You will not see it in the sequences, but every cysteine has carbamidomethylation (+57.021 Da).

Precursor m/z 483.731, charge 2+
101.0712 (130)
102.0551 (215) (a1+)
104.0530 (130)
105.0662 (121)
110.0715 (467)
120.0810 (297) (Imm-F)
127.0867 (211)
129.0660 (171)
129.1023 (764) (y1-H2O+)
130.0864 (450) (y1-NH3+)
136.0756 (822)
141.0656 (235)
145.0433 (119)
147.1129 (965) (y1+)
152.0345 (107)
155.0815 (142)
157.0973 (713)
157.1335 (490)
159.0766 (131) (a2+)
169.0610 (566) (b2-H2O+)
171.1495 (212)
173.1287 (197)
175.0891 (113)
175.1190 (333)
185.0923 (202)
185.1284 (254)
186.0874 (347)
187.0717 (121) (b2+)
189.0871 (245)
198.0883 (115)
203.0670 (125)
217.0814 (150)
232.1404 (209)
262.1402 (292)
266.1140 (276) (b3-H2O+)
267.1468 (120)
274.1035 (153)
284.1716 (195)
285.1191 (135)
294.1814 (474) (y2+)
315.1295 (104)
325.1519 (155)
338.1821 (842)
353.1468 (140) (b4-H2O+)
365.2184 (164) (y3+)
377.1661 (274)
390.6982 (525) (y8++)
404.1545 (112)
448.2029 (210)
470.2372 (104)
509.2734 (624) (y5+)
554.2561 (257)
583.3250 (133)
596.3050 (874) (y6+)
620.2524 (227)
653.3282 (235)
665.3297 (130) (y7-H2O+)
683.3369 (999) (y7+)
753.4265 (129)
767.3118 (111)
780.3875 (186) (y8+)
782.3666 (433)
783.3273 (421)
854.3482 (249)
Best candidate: EGPSSGSAFK (almost certain)
Mods: none; Calculated monoisotopic mass: 965.4454 Da; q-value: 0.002; Neutral mass: 965.447 Da; Termini: one end was not made by the enzyme; Order not shown by the fragments: E1-G2, G6-S7

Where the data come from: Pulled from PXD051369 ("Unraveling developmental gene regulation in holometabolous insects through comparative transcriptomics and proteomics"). Organism of origin: Bombyx mori. Conditions of this sample: material: whole animal; time: egg, freshly laid (white); stage: egg. The peptides come from proteins digested with trypsin. Acquisition details: instrument Orbitrap Exploris 480, fragmentation HCD.